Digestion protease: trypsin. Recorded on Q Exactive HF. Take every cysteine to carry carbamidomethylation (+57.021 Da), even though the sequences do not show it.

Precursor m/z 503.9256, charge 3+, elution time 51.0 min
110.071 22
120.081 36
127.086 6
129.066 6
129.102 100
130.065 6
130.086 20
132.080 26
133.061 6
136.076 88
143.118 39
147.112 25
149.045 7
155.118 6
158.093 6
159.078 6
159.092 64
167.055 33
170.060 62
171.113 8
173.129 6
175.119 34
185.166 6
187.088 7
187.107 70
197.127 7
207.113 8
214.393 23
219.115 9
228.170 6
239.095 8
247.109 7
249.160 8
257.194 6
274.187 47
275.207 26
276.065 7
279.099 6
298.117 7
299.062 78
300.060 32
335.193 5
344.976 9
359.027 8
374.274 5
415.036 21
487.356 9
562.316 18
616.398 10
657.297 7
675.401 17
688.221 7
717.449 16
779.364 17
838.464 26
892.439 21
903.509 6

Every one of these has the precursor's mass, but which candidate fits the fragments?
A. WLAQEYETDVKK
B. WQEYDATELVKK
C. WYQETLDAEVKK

(B)

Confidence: 99%
Ion assignments:
  147.11 y1
  275.21 y2
  374.27 y3
  487.36 y4
  616.40 y5
  717.45 y6
  903.51 y8
  129.10 y1-H2O
  130.09 y1-NH3
  257.19 y2-H2O
  298.12 b2-NH3
  136.08 imm. Y
  159.09 imm. W